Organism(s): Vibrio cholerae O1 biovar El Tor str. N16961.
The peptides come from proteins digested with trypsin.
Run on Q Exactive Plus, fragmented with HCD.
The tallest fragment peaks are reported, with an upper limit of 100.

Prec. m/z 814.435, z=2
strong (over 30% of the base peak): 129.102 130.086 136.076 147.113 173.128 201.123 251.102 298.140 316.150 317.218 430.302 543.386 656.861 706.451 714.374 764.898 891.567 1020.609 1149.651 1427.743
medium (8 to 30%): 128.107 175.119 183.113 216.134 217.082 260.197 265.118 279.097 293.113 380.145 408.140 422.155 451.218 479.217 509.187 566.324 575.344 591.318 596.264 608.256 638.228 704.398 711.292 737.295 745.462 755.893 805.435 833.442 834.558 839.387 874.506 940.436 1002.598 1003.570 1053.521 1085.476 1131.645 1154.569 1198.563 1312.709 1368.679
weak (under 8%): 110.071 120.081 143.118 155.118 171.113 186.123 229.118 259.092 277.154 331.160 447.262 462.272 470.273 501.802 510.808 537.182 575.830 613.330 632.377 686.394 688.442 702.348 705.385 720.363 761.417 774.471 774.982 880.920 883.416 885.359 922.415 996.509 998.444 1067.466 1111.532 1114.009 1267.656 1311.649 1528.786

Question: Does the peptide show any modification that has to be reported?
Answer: No modification to report.

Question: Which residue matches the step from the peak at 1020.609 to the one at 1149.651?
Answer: They sit 129.042 apart, and that matches glutamate (E) (residue mass 129.043).

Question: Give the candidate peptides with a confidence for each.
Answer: VTDYEEGKYLIGLK
P(correct): 0.99

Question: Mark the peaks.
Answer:
129.102  y1-H2O
130.086  y1-NH3
136.076  imm Y
143.118  IG-CO internal
147.113  y1
171.113  IG internal
173.128  a2
183.113  b2-H2O
186.123  GK internal
201.123  b2
217.082  TD internal
251.102  DY-CO internal
259.092  EE internal
260.197  y2
265.118  YE-CO internal
277.154  YL internal
279.097  DY internal
293.113  YE internal
298.140  b3-H2O
316.150  b3
317.218  y3
380.145  TDY internal
408.140  DYE internal
422.155  YEE internal
430.302  y4
447.262  YLIG internal
451.218  a4
462.272  GKYL internal
479.217  b4
501.802  y9-H2O 2+
509.187  TDYE internal
510.808  y9 2+
537.182  DYEE internal
543.386  y5
566.324  y10-H2O 2+
608.256  b5
656.861  y11 2+
706.451  y6
714.374  y12 2+
737.295  b6
755.893  y13-H2O 2+
764.898  y13 2+
805.435  precursor-H2O 2+
891.567  y8
922.415  b8
1002.598  y9-H2O
1020.609  y9
1067.466  b9-H2O
1085.476  b9
1131.645  y10-H2O
1149.651  y10
1198.563  b10
1311.649  b11
1312.709  y11
1368.679  b12
1427.743  y12
1528.786  y13

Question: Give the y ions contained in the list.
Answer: y1, y2, y3, y4, y5, y6, y8, y9, y10, y11, y12 and y13.

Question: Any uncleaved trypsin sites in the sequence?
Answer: Yes: after K8 (1 in all).